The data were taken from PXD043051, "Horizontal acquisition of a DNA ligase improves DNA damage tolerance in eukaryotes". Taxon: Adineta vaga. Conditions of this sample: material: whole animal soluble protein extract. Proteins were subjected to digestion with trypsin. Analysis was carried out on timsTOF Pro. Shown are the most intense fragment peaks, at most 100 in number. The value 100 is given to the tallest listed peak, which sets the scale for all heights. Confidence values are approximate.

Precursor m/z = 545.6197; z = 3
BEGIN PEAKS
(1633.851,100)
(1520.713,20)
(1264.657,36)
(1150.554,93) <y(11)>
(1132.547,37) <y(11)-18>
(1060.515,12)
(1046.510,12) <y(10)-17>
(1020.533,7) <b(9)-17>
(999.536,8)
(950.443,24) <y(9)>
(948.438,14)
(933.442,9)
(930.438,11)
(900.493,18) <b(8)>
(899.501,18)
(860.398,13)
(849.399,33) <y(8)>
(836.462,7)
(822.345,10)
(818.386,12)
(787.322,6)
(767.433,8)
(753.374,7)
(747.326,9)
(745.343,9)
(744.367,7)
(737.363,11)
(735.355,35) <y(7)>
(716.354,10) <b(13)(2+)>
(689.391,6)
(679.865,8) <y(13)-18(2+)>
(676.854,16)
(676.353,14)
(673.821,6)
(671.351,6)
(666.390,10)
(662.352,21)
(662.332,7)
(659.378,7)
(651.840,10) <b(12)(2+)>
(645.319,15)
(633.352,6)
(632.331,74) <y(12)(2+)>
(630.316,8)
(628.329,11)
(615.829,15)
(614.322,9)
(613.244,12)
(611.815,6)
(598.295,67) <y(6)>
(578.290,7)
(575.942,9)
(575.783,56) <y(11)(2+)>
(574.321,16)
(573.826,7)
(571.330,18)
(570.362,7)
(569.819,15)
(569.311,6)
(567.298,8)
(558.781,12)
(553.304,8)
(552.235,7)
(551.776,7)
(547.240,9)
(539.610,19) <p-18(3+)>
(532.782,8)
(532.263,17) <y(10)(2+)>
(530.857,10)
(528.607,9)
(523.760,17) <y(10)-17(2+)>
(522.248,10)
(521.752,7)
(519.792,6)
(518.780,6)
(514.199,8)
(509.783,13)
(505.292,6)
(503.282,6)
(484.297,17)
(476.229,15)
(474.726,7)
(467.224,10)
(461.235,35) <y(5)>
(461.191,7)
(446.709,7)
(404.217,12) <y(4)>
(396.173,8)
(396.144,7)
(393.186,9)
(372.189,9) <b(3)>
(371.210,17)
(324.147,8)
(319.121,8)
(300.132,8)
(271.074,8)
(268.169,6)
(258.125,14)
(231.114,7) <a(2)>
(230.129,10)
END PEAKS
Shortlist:
#1 (-17.03)-QFLISLTNHHGAEGK (50%)
#2 (-17.03)-QFLLSLTNHHGAEGK (50%)
Leucine and isoleucine cannot be told apart here.
Neutral mass: 1633.837 Da